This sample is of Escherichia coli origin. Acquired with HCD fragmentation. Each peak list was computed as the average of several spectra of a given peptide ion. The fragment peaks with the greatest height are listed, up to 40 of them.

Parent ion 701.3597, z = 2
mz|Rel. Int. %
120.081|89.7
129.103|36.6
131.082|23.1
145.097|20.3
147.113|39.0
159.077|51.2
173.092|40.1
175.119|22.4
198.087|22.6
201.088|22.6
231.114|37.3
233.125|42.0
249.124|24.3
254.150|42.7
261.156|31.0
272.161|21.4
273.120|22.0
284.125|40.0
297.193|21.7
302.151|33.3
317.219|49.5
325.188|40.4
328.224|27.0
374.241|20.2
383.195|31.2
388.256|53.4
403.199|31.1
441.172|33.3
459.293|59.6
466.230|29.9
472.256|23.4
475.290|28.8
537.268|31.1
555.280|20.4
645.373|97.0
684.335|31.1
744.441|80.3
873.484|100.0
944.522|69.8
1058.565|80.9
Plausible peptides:
1. ASGQNAEVWAAGLK	0.99
PTMs: none; Monoisotopic mass: 1400.7048 Da; Backbone bonds with an ion: 10 of 13; Order not shown by the fragments: A1-S2, G3-Q4, G12-L13
Matched peaks:
ion	m/z
y1	147.113
y3	317.219
y4	388.256
y5	459.293
y6	645.373
y7	744.441
y8	873.484
y9	944.522
y10	1058.565
b2	159.077
y1-H2O	129.103
b3-H2O	198.087
b5-NH3	441.172
a2	131.082
internal AE-CO	173.092
internal AE	201.088
internal SGQ	273.120